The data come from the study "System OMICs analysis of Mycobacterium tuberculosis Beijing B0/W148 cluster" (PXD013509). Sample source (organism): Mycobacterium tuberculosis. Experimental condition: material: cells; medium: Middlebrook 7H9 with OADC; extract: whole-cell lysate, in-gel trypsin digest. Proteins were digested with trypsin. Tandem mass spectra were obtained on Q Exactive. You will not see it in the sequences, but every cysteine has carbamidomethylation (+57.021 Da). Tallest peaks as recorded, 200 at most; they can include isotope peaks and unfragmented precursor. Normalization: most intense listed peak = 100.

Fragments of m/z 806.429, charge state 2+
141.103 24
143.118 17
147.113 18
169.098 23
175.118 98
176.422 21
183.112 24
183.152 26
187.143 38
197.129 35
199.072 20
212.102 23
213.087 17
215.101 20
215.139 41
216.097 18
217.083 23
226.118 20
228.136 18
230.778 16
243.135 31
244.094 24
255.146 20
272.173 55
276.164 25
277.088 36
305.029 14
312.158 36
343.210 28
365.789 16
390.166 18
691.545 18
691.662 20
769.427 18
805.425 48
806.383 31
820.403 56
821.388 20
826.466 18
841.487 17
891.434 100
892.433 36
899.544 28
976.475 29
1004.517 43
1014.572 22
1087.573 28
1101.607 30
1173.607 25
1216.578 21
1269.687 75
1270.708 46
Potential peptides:
* VDQPASDINWIVVR | highly likely
Bond coverage: 6 of 13; Protein: Universal stress protein Rv2624c (Rv2624c, P9WFD5); Protein positions: 143-156; Precursor neutral mass: 1610.843 Da; Order not fixed by the main ion series: V1-D2, P4-A5, I8-V13
Fragment annotation:
mz,ion
175.118,y1
215.101,b2
769.427,y6-NH3
899.544,y7
1014.572,y8
1101.607,y9
1269.687,y11